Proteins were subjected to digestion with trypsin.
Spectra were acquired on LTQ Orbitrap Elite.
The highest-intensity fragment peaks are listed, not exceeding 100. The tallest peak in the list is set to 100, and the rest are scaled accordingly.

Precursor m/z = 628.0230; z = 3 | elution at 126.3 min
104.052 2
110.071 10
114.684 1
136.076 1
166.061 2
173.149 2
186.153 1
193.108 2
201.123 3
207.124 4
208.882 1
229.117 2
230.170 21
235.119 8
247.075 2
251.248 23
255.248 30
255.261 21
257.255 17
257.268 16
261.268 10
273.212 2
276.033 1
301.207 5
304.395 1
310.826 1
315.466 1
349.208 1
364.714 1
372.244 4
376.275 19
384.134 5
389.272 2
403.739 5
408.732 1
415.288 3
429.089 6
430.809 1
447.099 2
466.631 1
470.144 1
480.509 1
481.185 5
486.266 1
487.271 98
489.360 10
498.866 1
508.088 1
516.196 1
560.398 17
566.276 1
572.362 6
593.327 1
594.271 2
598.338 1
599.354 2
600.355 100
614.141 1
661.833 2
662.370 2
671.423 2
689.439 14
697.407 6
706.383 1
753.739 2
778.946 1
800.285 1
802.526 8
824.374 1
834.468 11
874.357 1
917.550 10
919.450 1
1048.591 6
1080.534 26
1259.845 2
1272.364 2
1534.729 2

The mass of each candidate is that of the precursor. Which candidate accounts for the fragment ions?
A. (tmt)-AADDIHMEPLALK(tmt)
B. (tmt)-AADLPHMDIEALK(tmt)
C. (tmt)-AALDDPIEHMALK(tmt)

B.

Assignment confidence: 0.99
Marked peaks: y1 = 376.28, y2 = 489.36, y3 = 560.40, y4 = 689.44, y5 = 802.53, y6 = 917.55, y7 = 1048.59, y8^2+ = 593.33, b1 = 301.21, b2 = 372.24, b3 = 487.27, b4 = 600.36, b5 = 697.41, b6 = 834.47, b8 = 1080.53, b10^2+ = 661.83, y4-H2O = 671.42, b6-H2O^2+ = 408.73, a1 = 273.21, a4 = 572.36, int(DL-CO) = 201.12, int(PH-CO) = 207.12, int(DL) = 229.12, int(PH) = 235.12, int(MD) = 247.08, int(HMD) = 384.13, int(PHMD) = 481.19, int(PHMDI) = 594.27, immonium M = 104.05, immonium H = 110.07, whole tag = 230.17